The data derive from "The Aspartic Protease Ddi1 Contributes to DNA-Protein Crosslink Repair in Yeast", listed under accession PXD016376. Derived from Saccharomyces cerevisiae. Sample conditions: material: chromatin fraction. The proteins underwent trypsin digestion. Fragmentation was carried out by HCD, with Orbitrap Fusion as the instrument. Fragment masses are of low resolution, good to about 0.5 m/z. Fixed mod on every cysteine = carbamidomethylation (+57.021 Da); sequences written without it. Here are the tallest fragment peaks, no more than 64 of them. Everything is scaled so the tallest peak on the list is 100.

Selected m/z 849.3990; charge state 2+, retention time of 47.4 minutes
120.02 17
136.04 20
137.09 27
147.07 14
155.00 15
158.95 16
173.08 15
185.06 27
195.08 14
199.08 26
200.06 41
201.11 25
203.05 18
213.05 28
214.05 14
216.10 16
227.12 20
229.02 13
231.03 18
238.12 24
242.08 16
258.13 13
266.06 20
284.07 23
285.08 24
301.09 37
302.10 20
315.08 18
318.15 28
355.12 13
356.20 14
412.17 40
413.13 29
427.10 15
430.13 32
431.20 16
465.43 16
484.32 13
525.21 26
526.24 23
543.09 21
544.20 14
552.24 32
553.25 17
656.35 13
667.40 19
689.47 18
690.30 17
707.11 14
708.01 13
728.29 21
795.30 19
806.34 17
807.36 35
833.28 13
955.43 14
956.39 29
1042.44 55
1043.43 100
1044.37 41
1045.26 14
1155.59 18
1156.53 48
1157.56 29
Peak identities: 120.02 immonium F | 136.04 immonium Y | 137.09 y1-18 | 155.00 y1 | 203.05 a2 | 213.05 b2-18 | 231.03 b2 | 284.07 b3-18 | 301.09 y2-17 | 318.15 y2 | 412.17 b4-18 | 430.13 b4 | 465.43 y3 | 525.21 b5-18 | 543.09 b5 | 552.24 y4 | 656.35 b6 | 667.40 y5 | 795.30 y6 | 955.43 y7 | 1042.44 y8 | 1155.59 y9
Best hit: ETAQLLSCQDSFYK[Label:13C(6)15N(2)]
Chance of being right: 0.99
Modified residues: a heavy SILAC label on K14
Molecular formula: C67[13C]6H112N16[15N]2O26S
Theoretical neutral mass: 1696.7858 Da
Backbone bonds with an ion: 11 of 13
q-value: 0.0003
Protein: Protein transport protein SEC24 (SEC24, P40482)
Taxon: Saccharomyces cerevisiae
Precursor neutral mass: 1696.783 Da
Residues the ladder does not order: E1-T2, A3-Q4